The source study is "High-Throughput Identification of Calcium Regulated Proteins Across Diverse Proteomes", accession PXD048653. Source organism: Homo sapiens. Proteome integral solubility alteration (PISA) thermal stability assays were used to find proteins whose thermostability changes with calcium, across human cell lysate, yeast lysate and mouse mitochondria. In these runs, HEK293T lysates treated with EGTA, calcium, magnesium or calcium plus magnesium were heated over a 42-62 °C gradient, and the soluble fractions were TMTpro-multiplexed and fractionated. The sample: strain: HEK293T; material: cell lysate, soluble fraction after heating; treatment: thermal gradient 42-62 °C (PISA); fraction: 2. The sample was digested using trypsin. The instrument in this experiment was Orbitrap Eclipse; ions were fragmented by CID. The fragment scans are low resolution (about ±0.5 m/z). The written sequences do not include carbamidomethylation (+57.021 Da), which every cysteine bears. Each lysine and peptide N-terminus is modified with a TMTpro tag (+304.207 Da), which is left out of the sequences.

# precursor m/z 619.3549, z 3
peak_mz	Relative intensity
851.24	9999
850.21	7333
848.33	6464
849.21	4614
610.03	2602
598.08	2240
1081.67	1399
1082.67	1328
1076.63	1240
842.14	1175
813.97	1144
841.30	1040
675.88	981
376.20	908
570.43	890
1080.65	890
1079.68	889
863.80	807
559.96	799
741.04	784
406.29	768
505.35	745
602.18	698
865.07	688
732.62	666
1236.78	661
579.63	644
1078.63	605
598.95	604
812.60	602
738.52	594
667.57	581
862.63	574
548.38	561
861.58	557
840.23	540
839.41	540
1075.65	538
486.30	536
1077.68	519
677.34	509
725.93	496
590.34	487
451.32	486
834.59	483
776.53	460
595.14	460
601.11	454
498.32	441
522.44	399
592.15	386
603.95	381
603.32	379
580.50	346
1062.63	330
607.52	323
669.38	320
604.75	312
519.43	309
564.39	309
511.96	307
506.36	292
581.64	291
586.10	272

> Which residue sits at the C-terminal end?
R, arginine.

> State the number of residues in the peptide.
It contains 11 residues.

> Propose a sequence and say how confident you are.
1. TVDGPSGKLW[Dioxidation]R (90%)

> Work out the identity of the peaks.
376.20 [y2-NH3] | 406.29 [b1] | 498.32 [y5^2+] | 505.35 [b2] | 590.34 [y7^2+] | 610.03 [y8-H2O^2+] | 675.88 [b8^2+] | 677.34 [b4] | 725.93 [y10^2+] | 732.62 [b9^2+] | 841.30 [b10^2+] | 861.58 [b6] | 1236.78 [y8]

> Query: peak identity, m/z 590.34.
The ion at m/z 590.34 is y7^2+, corresponding to the last 7 residues (PSGKLWR), charge 2+.

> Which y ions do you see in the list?
y5, y7, y8 and y10.

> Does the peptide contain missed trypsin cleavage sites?
The enzyme failed to cut after K8, giving a count of 1.